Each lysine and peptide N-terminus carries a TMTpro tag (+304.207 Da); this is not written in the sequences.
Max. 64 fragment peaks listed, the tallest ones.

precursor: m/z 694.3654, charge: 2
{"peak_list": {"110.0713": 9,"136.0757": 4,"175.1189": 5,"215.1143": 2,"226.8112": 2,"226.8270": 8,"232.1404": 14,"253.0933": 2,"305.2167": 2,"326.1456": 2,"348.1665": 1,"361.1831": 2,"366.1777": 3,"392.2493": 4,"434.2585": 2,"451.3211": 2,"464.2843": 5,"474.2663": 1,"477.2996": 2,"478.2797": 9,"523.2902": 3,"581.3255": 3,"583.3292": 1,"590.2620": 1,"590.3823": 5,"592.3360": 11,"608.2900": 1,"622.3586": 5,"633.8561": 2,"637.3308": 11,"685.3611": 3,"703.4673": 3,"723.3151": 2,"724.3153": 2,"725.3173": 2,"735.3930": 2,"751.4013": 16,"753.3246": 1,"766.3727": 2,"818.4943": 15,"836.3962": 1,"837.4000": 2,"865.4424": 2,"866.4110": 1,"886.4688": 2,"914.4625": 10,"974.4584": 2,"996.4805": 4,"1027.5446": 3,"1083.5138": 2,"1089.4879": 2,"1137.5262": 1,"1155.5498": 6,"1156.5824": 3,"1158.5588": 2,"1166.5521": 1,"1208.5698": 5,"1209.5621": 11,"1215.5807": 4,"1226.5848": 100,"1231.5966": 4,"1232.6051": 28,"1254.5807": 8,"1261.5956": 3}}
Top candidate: SMVEYLEGR
Confidence: firm, 99%
Chemical formula: C54[13C]7H99N13[15N]2O19S | Calculated mass: 1386.7138 Da | Intensity explained: 26% | Cleavages seen: 8 of 8 | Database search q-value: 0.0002 | Protein match: Adventurous gliding motility protein U (Bd2374, Q6MKL4) | Protein positions: 972-980 | Protein's organism: Bdellovibrio bacteriovorus | Precursor neutral mass: 1386.716 Da
Fragment annotation: 136.08 immonium Y, 175.12 y1, 215.11 y2-NH3, 232.14 y2, 305.22 cleaved tag, 361.18 y3, 392.25 b1, 474.27 y4, 523.29 b2, 622.36 b3, 637.33 y5, 685.36 p-H2O(2+), 751.40 b4, 766.37 y6, 865.44 y7, 886.47 a5, 914.46 b5, 996.48 y8, 1027.54 b6, 1156.58 b7

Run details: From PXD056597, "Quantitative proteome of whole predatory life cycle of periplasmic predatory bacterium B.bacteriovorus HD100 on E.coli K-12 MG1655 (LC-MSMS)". Source organism: Bdellovibrio bacteriovorus HD100. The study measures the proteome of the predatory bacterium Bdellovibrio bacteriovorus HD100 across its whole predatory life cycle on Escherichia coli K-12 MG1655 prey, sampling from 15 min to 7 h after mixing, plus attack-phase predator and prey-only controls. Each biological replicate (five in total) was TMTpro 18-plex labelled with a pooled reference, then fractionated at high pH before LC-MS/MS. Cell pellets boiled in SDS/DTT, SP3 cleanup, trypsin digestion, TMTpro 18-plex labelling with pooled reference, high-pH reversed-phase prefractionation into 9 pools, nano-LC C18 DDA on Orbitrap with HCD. Recorded for this sample: strain: HD100 and K-12 MG1655; material: cell pellet; genotype: wild type; medium: Ca/HEPES buffer. The protease here was trypsin. Instrument of acquisition: Orbitrap Fusion Lumos.